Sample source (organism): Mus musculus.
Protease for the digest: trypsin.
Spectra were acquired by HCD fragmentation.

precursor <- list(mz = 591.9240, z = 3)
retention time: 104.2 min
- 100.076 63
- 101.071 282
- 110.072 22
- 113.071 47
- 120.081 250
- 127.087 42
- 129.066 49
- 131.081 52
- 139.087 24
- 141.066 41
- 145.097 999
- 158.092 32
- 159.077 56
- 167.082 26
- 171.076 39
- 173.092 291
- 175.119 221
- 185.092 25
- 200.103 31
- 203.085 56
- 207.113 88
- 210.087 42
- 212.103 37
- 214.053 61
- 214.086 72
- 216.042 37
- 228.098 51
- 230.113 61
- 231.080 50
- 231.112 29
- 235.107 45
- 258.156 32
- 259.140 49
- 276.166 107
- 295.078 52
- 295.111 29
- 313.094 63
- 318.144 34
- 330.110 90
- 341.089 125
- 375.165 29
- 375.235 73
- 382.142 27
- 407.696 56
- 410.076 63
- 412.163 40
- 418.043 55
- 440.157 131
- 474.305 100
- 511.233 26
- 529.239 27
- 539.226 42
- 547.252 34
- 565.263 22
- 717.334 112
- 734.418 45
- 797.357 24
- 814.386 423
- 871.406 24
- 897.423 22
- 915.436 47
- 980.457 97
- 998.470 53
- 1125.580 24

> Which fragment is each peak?
mz,ion
101.071,internal AG-CO
120.081,imm F
129.066,internal AG
131.081,internal GT-CO
141.066,internal GT-H2O
145.097,a2
158.092,y1-NH3
159.077,internal GT
173.092,b2
175.119,y1
207.113,internal SF-CO
212.103,b3-H2O
216.042,imm Y(ph)
230.113,b3
235.107,internal SF
258.156,y2-H2O
259.140,y2-NH3
276.166,y2
295.078,internal M(ox)M(ox)
295.111,internal FM(ox)
313.094,internal PY(ph)-CO
341.089,internal PY(ph)
375.235,y3
382.142,internal SFM(ox)
407.696,y6++
440.157,internal PY(ph)V
474.305,y4
539.226,internal PY(ph)VV
547.252,b6-H2O
565.263,b6
717.334,y5
797.357,y6-NH3
814.386,y6
897.423,y7-H2O
915.436,y7
998.470,y8-CH4SO

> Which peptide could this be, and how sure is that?
TAGTSFM(ox)M(ox)TPY(ph)VVTR
Posterior probability: 0.99
Next best: none in contention

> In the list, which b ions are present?
b2, b3 and b6.

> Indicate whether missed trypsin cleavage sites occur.
None present.